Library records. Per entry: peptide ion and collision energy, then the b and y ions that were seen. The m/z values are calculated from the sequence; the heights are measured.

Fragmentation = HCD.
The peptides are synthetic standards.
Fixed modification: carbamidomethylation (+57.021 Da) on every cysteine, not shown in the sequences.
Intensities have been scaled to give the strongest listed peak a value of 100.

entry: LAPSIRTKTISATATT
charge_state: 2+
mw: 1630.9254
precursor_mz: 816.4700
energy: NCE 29
m/z|RelativeIntensity|annotation
120.066|5.48|y1
185.128|56.84|b2
221.113|40.82|y2
282.181|3.63|b3
292.150|5.81|y3
393.198|6.94|y4
484.798|9.51|b9(2+)
541.340|3.42|b10(2+)
551.267|6.14|y6
584.856|3.31|b11(2+)
620.375|17.54|b12(2+)
638.398|11.32|b6
670.898|18.90|b13(2+)
706.417|54.00|b14(2+)
724.409|100.00|y14(2+)
739.446|9.61|b7
756.941|40.21|b15(2+)
759.928|17.59|y15(2+)
867.541|22.79|b8
968.589|15.65|b9
1081.673|41.33|b10
1168.705|14.73|b11
1239.742|30.79|b12
1340.790|10.17|b13
1350.759|4.72|y13
1411.827|15.53|b14
1447.812|18.04|y14

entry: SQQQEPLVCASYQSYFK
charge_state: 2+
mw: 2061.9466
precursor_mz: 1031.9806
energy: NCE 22
m/z|RelativeIntensity|annotation
147.113|4.35|y1
216.098|12.77|b2
294.181|8.92|y2
344.156|17.13|b3
457.245|4.23|y3
472.215|22.71|b4
544.277|11.65|y4
601.258|84.33|b5
672.335|7.66|y5
698.310|1.79|b6
731.855|4.73|y12(2+)
796.377|1.13|y13(2+)
811.394|10.89|b7
835.398|6.87|y6
860.406|3.48|y14(2+)
910.463|36.23|b8
922.430|10.99|y7
924.435|24.63|y15(2+)
988.465|2.18|y16(2+)
993.468|13.21|y8
1070.494|5.88|b9
1141.531|5.32|b10
1153.498|56.64|y9
1228.563|2.58|b11
1252.567|15.15|y10
1365.651|2.66|y11
1391.626|2.08|b12
1462.703|100.00|y12
1519.685|3.20|b13
1591.746|17.40|y13
1606.717|1.35|b14
1719.805|6.45|y14
1769.780|1.32|b15
1847.863|1.06|y15
1916.848|1.47|b16

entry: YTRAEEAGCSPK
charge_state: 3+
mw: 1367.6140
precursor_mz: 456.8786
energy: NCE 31
m/z|RelativeIntensity|annotation
147.113|23.60|y1
244.166|32.69|y2
310.147|12.11|y6(2+)
491.228|16.87|y4
548.250|75.20|y5
552.759|30.49|y10(2+)
603.283|100.00|y11(2+)
619.287|39.84|y6
621.299|34.77|b5
750.342|51.32|b6

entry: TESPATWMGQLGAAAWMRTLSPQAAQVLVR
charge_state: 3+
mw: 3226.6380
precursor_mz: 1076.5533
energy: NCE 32
m/z|RelativeIntensity|annotation
175.119|48.27|y1
231.098|31.49|b2
318.130|25.27|b3
486.219|13.98|b5
587.267|17.44|b6
773.346|12.99|b7
878.488|16.63|y15(2+)
914.007|15.75|y16(2+)
949.525|19.67|y17(2+)
981.584|17.30|y9
985.044|14.01|y18(2+)
1013.554|68.26|y19(2+)
1070.096|21.19|y20(2+)
1134.126|18.80|y21(2+)
1162.636|100.00|y22(2+)
1228.157|70.51|y23(2+)
1321.196|34.13|y24(2+)
1371.720|25.63|y25(2+)

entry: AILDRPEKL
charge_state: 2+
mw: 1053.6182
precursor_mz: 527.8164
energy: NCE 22
m/z|RelativeIntensity|annotation
185.128|92.29|b2
260.197|14.36|y2
298.213|14.31|b3
321.700|2.16|y5(2+)
379.214|3.00|y6(2+)
413.239|20.73|b4
435.756|81.10|y7(2+)
462.269|39.84|b8(2+)
486.292|10.21|y4
492.298|23.94|y8(2+)
569.341|13.26|b5
642.393|31.71|y5
757.420|32.54|y6
795.436|18.97|b7
870.504|100.00|y7
923.531|8.02|b8

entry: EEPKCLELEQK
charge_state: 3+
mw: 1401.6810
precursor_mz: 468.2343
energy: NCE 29
m/z|RelativeIntensity|annotation
147.113|17.90|y1
259.092|14.47|b2
259.153|9.53|y4(2+)
275.171|33.59|y2
404.214|21.90|y3
517.298|83.84|y4
524.279|22.27|y8(2+)
572.805|100.00|y9(2+)
637.326|3.53|y10(2+)
646.341|40.09|y5
759.425|13.27|y6
919.455|39.23|y7
999.482|1.29|b8
1047.550|4.42|y8

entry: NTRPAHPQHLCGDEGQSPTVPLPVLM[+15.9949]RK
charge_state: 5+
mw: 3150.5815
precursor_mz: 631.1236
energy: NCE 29
m/z|RelativeIntensity|annotation
147.113|5.03|y1
216.098|4.94|b2
339.178|6.67|b6(2+)
372.199|4.28|b3
380.231|37.94|y6(2+)
422.925|41.53|y11(3+)
436.773|2.23|y7(2+)
438.216|3.05|b11(3+)
450.249|3.30|y3
451.733|2.96|b8(2+)
451.936|7.95|y12(3+)
485.299|65.77|y8(2+)
495.565|50.68|b13(3+)
520.263|18.87|b9(2+)
534.834|16.65|y9(2+)
538.579|35.89|b14(3+)
540.289|5.01|b5
557.587|43.99|b15(3+)
576.805|15.01|b10(2+)
585.357|12.88|y10(2+)
600.273|30.74|b16(3+)
629.283|35.25|b17(3+)
633.884|100.00|y11(2+)
656.820|9.47|b11(2+)
662.402|5.12|y5
677.400|37.84|y12(2+)
685.331|10.52|b12(2+)
695.317|5.37|b19(3+)
742.844|54.10|b13(2+)
759.455|50.63|y6
769.940|6.15|y14(2+)
798.385|3.59|b22(3+)
807.366|34.40|b14(2+)
835.876|33.18|b15(2+)
899.906|31.42|b16(2+)
902.459|6.82|b8
943.422|11.72|b17(2+)
969.591|67.92|y8

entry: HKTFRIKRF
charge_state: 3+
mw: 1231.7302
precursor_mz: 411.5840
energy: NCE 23
m/z|RelativeIntensity|annotation
166.086|3.42|y1
266.161|9.75|b2
335.693|4.45|b5(2+)
392.235|3.84|b6(2+)
433.772|3.79|y6(2+)
484.295|70.12|y7(2+)
548.343|100.00|y8(2+)
563.366|3.45|y4